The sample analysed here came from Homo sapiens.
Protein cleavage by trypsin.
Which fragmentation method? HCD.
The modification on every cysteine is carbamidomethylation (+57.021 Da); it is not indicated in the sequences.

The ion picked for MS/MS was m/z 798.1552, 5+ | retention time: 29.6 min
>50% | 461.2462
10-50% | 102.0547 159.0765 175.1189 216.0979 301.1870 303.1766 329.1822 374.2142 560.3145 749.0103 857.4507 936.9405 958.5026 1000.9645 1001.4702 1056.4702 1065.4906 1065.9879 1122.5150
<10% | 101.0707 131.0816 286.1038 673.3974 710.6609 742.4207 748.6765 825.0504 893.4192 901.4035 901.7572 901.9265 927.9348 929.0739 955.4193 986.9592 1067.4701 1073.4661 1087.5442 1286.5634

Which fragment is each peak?
- 101.0707: immonium Q
- 102.0547: immonium E
- 131.0816: a2+
- 159.0765: b2+
- 175.1189: y1+
- 216.0979: b3+
- 301.1870: a4+
- 303.1766: y2+
- 329.1822: b4+
- 374.2142: y3+
- 461.2462: y4+
- 560.3145: y5+
- 673.3974: y6+
- 710.6609: b22+++
- 742.4207: y7-H3PO4+
- 748.6765: b23+++
- 749.0103: b23+++ isotope
- 857.4507: y8-H3PO4+
- 893.4192: b19++
- 927.9348: b20-H2O++
- 936.9405: b20++
- 955.4193: y8+
- 958.5026: y9-H3PO4+
- 1000.9645: b21++
- 1001.4702: b21++ isotope
- 1056.4702: y9+
- 1065.4906: b22++
- 1065.9879: b22++ isotope
- 1087.5442: y10-H3PO4+
- 1122.5150: b23++
- 1286.5634: y11+

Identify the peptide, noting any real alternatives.
  TGGIGDSRPPSFHPHAGGGSQENLDNDTETDS(+79.97)LVSAQR (confidence 0.98)

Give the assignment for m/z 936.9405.
That's b20++ at m/z 936.9405, in other words the first 20 residues (TGGIGDSRPPSFHPHAGGGS), charge 2+.

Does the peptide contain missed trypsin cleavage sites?
Zero.

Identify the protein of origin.
Segment polarity protein dishevelled homolog DVL-3 (DVL3, Q92997), residues 106 to 143.